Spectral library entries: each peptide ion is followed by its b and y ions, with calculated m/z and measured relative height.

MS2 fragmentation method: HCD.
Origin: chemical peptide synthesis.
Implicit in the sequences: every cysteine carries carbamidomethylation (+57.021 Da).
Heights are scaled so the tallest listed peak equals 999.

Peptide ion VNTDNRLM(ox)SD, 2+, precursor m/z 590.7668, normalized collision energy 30
214.119 = 709 (b2),
221.077 = 340 (y2),
315.166 = 90 (b3),
368.112 = 160 (y3),
541.233 = 220 (y9^2+),
751.340 = 310 (y6),
866.367 = 410 (y7),
967.415 = 999 (y8),
1081.458 = 340 (y9)

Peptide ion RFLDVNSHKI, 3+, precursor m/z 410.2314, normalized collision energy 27
132.102 = 50 (y1),
242.648 = 30 (y4^2+),
260.197 = 80 (y2),
266.648 = 10 (b4^2+),
299.669 = 40 (y5^2+),
304.177 = 130 (b2),
349.203 = 80 (y6^2+),
397.256 = 80 (y3),
417.261 = 160 (b3),
484.288 = 140 (y4),
532.288 = 999 (b4),
549.296 = 80 (b9^2+),
598.331 = 200 (y5),
631.356 = 150 (b5),
697.399 = 20 (y6),
745.399 = 40 (b6),
812.426 = 10 (y7),
832.431 = 30 (b7),
969.490 = 10 (b8)

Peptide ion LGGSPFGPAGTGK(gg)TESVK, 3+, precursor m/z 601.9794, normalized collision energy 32
147.113 = 460 (y1),
171.113 = 480 (b2),
228.134 = 270 (b3),
246.181 = 230 (y2),
315.166 = 230 (b4),
333.213 = 180 (y3),
403.224 = 90 (y6^2+),
462.256 = 130 (y4),
563.304 = 270 (y5),
594.815 = 380 (y11^2+),
623.325 = 420 (y12^2+),
696.859 = 220 (y13^2+),
736.362 = 240 (b15^2+),
745.386 = 999 (y14^2+),
817.413 = 110 (y16^2+),
845.923 = 190 (y17^2+),
862.463 = 330 (y7),
963.511 = 180 (y8),
1020.532 = 330 (y9),
1091.569 = 170 (y10),
1188.622 = 310 (y11),
1245.643 = 420 (y12)

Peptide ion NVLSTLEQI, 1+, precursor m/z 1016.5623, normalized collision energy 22
260.160 = 90 (y2),
327.203 = 140 (b3),
414.235 = 140 (b4),
515.282 = 230 (b5),
603.335 = 110 (y5),
628.366 = 569 (b6),
690.367 = 230 (y6),
757.409 = 759 (b7),
803.451 = 320 (y7),
885.468 = 999 (b8)

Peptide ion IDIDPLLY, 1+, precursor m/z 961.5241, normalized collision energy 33
182.081 = 40 (y1),
229.118 = 519 (b2),
295.165 = 569 (y2),
342.202 = 190 (b3),
408.249 = 50 (y3),
457.229 = 659 (b4),
505.302 = 909 (y4),
554.282 = 899 (b5),
667.366 = 999 (b6),
780.450 = 300 (b7)

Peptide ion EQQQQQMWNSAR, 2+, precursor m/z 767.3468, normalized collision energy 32
175.119 = 281 (y1),
246.156 = 187 (y2),
258.108 = 250 (b2),
333.188 = 437 (y3),
386.167 = 94 (b3),
447.231 = 749 (y4),
514.226 = 62 (b4),
633.310 = 999 (y5),
764.351 = 905 (y6),
892.409 = 905 (y7),
1020.468 = 874 (y8),
1148.527 = 593 (y9),
1276.585 = 406 (y10)

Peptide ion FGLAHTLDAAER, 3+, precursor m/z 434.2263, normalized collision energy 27
175.119 = 130 (y1),
205.097 = 160 (b2),
263.642 = 20 (b5^2+),
304.162 = 40 (y2),
314.166 = 30 (b6^2+),
318.181 = 20 (b3),
375.199 = 110 (y3),
428.222 = 50 (b8^2+),
446.236 = 290 (y4),
456.730 = 420 (y8^2+),
492.249 = 200 (y9^2+),
526.277 = 30 (b5),
548.791 = 170 (y10^2+),
561.263 = 350 (y5),
577.302 = 999 (y11^2+),
627.325 = 30 (b6),
674.347 = 270 (y6),
775.394 = 430 (y7),
855.436 = 10 (b8),
912.453 = 90 (y8),
983.490 = 30 (y9)

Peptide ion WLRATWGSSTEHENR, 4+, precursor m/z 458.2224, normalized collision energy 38
175.119 = 440 (y1),
278.135 = 500 (y4^2+),
289.162 = 549 (y2),
342.657 = 70 (y5^2+),
393.180 = 130 (y6^2+),
418.204 = 589 (y3),
436.232 = 20 (b7^2+),
436.696 = 220 (y7^2+),
456.272 = 70 (b3),
480.212 = 140 (y8^2+),
508.723 = 190 (y9^2+),
527.309 = 50 (b4),
548.601 = 60 (y14^3+),
555.263 = 999 (y4),
628.357 = 270 (b5),
684.306 = 400 (y5),
785.354 = 260 (y6),
814.436 = 30 (b6),
872.386 = 170 (y7),
959.418 = 40 (y8),
1016.439 = 110 (y9)

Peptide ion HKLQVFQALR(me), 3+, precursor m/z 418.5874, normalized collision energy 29
189.135 = 270 (y1),
254.156 = 10 (b4^2+),
266.161 = 100 (b2),
302.219 = 160 (y2),
303.690 = 70 (b5^2+),
324.695 = 60 (y5^2+),
373.256 = 679 (y3),
379.245 = 50 (b3),
501.314 = 999 (y4),
507.304 = 150 (b4),
606.372 = 140 (b5),
648.383 = 589 (y5),
747.451 = 90 (y6),
753.441 = 40 (b6)

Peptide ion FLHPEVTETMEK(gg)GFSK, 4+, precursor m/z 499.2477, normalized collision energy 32
147.113 = 649 (y1),
234.145 = 450 (y2),
261.160 = 240 (b2),
312.661 = 110 (b5^2+),
381.213 = 250 (y3),
398.219 = 969 (b3),
438.235 = 999 (y4),
470.731 = 170 (y7^2+),
477.240 = 90 (b8^2+),
521.255 = 170 (y8^2+),
624.314 = 589 (b5),
680.373 = 589 (y5),
723.382 = 589 (b6),
798.882 = 180 (y13^2+),
809.415 = 729 (y6),
824.430 = 190 (b7),
940.456 = 290 (y7),
953.473 = 330 (b8),
1041.503 = 210 (y8),
1054.520 = 180 (b9)

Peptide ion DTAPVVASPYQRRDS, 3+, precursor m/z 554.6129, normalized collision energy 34
106.050 = 50 (y1),
217.082 = 150 (b2),
288.119 = 10 (b3),
461.230 = 30 (y7^2+),
504.746 = 70 (y8^2+),
540.265 = 250 (y9^2+),
589.799 = 759 (y10^2+),
639.333 = 340 (y11^2+),
687.860 = 999 (y12^2+),
723.378 = 220 (y13^2+)

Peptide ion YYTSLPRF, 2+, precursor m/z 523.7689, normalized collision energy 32
166.086 = 100 (y1),
327.134 = 120 (b2),
419.240 = 210 (y3),
428.182 = 30 (b3),
532.324 = 80 (y4),
619.356 = 300 (y5),
720.404 = 999 (y6),
883.467 = 160 (y7)

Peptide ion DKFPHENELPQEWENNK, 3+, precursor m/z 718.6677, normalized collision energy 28
147.113 = 220 (y1),
244.129 = 140 (b2),
261.156 = 130 (y2),
375.199 = 100 (y3),
391.198 = 130 (b3),
499.222 = 460 (b8^2+),
504.241 = 90 (y4),
522.741 = 999 (y8^2+),
555.764 = 390 (b9^2+),
579.283 = 90 (y9^2+),
604.291 = 50 (b10^2+),
690.321 = 250 (y5),
819.363 = 300 (y6),
833.876 = 70 (y13^2+),
868.395 = 70 (b7),
882.403 = 150 (y14^2+),
947.422 = 200 (y7),
955.937 = 70 (y15^2+),
997.437 = 140 (b8),
1044.474 = 719 (y8),
1110.521 = 390 (b9)

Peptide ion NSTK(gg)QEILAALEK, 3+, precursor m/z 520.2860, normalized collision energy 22
147.113 = 40 (y1),
202.082 = 110 (b2),
266.160 = 30 (y5^2+),
276.155 = 30 (y2),
322.703 = 110 (y6^2+),
337.167 = 70 (b5^2+),
379.245 = 80 (y7^2+),
389.239 = 70 (y3),
401.688 = 170 (b6^2+),
458.230 = 210 (b7^2+),
460.277 = 210 (y4),
507.795 = 30 (y9^2+),
514.772 = 120 (b8^2+),
531.314 = 589 (y5),
545.268 = 20 (b4),
550.291 = 40 (b9^2+),
628.864 = 70 (y10^2+),
644.398 = 999 (y6),
673.326 = 60 (b5),
679.388 = 250 (y11^2+),
722.904 = 160 (y12^2+),
757.482 = 190 (y7),
802.369 = 280 (b6),
886.524 = 120 (y8),
915.453 = 160 (b7)